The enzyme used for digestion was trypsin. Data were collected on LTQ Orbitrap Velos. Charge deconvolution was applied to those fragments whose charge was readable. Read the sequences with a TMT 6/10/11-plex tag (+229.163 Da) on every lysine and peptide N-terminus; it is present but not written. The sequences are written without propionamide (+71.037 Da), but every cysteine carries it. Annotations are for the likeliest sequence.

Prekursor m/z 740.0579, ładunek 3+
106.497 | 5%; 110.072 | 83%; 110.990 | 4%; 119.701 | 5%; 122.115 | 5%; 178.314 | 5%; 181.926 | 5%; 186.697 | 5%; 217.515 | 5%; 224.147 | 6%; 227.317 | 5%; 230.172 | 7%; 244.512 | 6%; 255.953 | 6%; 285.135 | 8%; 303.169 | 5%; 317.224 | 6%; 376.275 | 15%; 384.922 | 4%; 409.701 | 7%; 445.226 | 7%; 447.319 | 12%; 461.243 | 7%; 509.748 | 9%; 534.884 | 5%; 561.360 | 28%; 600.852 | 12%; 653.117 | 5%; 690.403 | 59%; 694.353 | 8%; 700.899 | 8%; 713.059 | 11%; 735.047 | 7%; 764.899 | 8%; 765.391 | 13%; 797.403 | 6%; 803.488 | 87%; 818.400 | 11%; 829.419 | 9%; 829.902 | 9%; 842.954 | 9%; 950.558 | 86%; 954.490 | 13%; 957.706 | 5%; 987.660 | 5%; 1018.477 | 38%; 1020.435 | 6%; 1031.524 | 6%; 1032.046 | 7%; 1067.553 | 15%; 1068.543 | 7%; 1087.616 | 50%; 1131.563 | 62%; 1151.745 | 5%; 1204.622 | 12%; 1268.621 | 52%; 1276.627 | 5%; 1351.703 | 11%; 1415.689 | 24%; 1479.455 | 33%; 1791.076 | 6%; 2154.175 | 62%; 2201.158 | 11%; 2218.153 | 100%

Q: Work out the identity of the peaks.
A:
- 376.275: y1
- 447.319: y2
- 561.360: y3
- 690.403: y4
- 803.488: y5
- 950.558: y6
- 1087.616: y7
- 600.852: y8++
- 700.899: y10++
- 818.400: b6
- 1018.477: b8
- 1131.563: b9
- 1268.621: b10
- 1415.689: b11
- 764.899: b12++
- 829.419: b13++
- 1204.622: b10-CH4SO
- 1351.703: b11-CH4SO
- 285.135: internal-HF
- 110.072: Imm-H
- 230.172: cleaved tag

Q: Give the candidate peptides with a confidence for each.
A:
#1 GM(ox)TPGEAEIHFLENAK: 98%

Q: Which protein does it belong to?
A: Band 4.1-like protein 1 (Epb41l1, Q9Z2H5), residues 263 to 278.